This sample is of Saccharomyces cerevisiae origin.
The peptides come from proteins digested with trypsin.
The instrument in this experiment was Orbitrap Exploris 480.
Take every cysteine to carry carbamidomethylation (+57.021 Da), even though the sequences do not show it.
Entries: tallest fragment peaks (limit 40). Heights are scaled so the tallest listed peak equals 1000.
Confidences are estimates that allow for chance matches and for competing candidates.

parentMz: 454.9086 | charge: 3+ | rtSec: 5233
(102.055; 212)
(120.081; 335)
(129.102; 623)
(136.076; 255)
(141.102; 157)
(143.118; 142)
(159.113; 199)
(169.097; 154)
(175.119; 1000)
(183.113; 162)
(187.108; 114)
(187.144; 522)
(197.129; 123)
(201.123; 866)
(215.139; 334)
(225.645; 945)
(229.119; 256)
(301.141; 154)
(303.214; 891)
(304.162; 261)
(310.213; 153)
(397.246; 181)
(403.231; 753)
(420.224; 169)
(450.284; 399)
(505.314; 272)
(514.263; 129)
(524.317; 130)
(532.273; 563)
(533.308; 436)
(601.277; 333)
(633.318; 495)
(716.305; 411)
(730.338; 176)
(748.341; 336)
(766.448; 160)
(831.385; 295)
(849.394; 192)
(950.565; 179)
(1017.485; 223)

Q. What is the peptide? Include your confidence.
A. LTISVTDTEVER - 0.99

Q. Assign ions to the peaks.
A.
ion	m/z
Imm-E	102.055
internal SV-28	159.113
internal SV-18	169.097
y1	175.119
internal IS-18	183.113
internal SV	187.108
a2	187.144
b2-18	197.129
internal IS	201.123
b2	215.139
internal EV	229.119
y2	304.162
b3-18	310.213
b4-18	397.246
y3	403.231
y4-18	514.263
y4	532.273
y5	633.318
y6-18	730.338
y6	748.341
y7-18	831.385
y7	849.394
y9-18	1017.485

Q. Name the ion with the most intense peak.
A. The peak at m/z 175.119 is y1: the last residue (R), charge 1+.

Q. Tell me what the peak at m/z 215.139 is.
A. The peak at m/z 215.139 is b2: the first 2 residues (LT), charge 1+.

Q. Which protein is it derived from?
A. Cytochrome b-c1 complex subunit 1, mitochondrial (COR1, P07256), residues 354 to 365.